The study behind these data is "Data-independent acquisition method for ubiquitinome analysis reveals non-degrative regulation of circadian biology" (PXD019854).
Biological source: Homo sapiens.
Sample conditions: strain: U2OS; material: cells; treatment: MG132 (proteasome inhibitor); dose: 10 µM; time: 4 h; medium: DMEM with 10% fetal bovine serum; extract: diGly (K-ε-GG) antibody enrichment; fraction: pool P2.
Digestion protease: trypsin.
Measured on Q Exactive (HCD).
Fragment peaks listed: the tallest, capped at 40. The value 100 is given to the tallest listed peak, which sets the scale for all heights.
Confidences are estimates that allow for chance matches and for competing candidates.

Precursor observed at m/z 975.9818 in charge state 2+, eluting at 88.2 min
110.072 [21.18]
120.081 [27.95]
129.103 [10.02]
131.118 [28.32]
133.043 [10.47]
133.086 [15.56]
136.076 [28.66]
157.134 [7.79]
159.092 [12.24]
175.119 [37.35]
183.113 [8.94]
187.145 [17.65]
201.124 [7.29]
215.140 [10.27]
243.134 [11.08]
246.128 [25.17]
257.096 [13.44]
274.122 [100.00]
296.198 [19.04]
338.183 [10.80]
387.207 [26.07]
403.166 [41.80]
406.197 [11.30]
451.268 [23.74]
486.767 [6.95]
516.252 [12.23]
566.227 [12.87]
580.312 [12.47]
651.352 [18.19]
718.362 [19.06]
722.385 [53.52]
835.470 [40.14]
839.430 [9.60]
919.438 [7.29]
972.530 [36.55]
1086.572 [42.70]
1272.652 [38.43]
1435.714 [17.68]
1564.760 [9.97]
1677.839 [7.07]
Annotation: {"y1": 175.119, "y2": 338.183, "y3": 451.268, "y4": 580.312, "y5": 651.352, "y6": 722.385, "y7": 835.470, "y8": 972.530, "y8++": 486.767, "y9": 1086.572, "y10": 1272.652, "y11": 1435.714, "y11++": 718.362, "y12": 1564.760, "y13": 1677.839, "y13++": 839.430, "y14++": 919.438, "b2": 274.122, "b3": 387.207, "b4": 516.252, "a2": 246.128, "int LE-CO": 215.140, "int LE": 243.134, "int C[+57.0215]LE": 403.166, "int LEY": 406.197, "int C[+57.0215]LEY": 566.227, "imm(H)": 110.072, "imm(C(cam))": 133.043, "imm(Y)": 136.076, "imm(W)": 159.092}
Peptide call: IC[+57.0215]LEYWNHLAAELYR
P(correct): 99%
Mods: carbamidomethylation on C2; Mass error: +1.7 ppm; Bonds covered: 14 of 14; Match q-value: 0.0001; Source protein: Exportin-1 (XPO1, O14980); Protein positions: 368-382; Order not fixed by the main ion series: none